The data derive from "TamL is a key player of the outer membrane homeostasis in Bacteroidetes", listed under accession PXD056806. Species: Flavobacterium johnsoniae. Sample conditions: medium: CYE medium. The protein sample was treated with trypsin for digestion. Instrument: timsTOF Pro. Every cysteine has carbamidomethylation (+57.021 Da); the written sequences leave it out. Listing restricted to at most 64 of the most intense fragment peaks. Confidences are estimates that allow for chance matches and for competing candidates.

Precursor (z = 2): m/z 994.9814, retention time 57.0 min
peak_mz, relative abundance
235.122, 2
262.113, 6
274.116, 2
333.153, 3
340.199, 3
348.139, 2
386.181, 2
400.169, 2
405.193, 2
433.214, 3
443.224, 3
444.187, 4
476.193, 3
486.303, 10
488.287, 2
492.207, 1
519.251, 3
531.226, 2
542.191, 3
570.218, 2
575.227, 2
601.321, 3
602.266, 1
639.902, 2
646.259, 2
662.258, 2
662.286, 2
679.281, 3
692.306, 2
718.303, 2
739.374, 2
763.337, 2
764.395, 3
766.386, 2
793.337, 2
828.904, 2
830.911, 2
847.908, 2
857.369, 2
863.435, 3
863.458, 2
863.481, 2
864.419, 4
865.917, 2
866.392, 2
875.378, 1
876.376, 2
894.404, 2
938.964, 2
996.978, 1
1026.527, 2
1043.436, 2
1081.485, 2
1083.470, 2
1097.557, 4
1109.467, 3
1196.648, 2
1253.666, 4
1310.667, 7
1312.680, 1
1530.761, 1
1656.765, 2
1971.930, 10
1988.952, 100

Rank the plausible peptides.
NFAAGMSGGVAYVYDPNKK (99%)

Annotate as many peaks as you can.
- 1988.952: precursor
- 486.303: y4
- 1310.667: y12
- 1253.666: y11
- 444.187: b5-NH3
- 1097.557: y9
- 864.419: y17++
- 333.153: b3
- 764.395: y6
- 340.199: internal PNK
- 601.321: y5
- 1109.467: b12-NH3
- 679.281: b7
- 793.337: b9
- 662.258: b7-NH3
- 1196.648: y10
- 1026.527: y8
- 828.904: y16++
- 863.458: y7
- 575.227: b6-NH3
- 718.303: b8-H2O
- 386.181: b4-H2O
- 875.378: b10-NH3

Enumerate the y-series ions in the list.
y4, y5, y6, y7, y8, y9, y10, y11, y12, y16 and y17.